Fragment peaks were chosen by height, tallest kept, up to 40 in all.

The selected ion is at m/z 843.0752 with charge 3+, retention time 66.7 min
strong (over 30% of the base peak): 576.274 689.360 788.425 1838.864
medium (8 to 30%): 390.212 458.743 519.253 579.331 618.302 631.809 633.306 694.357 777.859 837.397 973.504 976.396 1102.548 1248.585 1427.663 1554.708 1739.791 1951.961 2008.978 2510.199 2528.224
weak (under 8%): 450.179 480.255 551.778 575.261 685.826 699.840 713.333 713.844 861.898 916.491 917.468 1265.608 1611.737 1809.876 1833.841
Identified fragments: 390.212 (y3) | 458.743 (y8²⁺) | 480.255 (b4) | 519.253 (y4) | 551.778 (y10²⁺) | 575.261 (b10²⁺) | 576.274 (y5) | 579.331 (b5) | 631.809 (b11²⁺) | 633.306 (y11²⁺) | 689.360 (y6) | 694.357 (b6) | 713.333 (b12²⁺) | 777.859 (b13²⁺) | 788.425 (y7) | 837.397 (p-NH3³⁺) | 861.898 (b15-NH3²⁺) | 916.491 (y8) | 973.504 (y9) | 1102.548 (y10) | 1248.585 (y11-NH3) | 1265.608 (y11) | 1554.708 (b13) | 1611.737 (b14) | 1739.791 (b15) | 1833.841 (y16) | 1838.864 (b16) | 1951.961 (b17) | 2008.978 (b18)
Putative peptide: GKFFVDPNEDIYEGQVIGENTR [almost certain]
Formula: C112H167N29O38
Bonds covered: 13 of 21
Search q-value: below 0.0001
Neutral mass: 2526.204 Da

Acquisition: The sample originates from Flavobacterium johnsoniae. Proteins were subjected to digestion with trypsin. Data were collected on timsTOF Pro.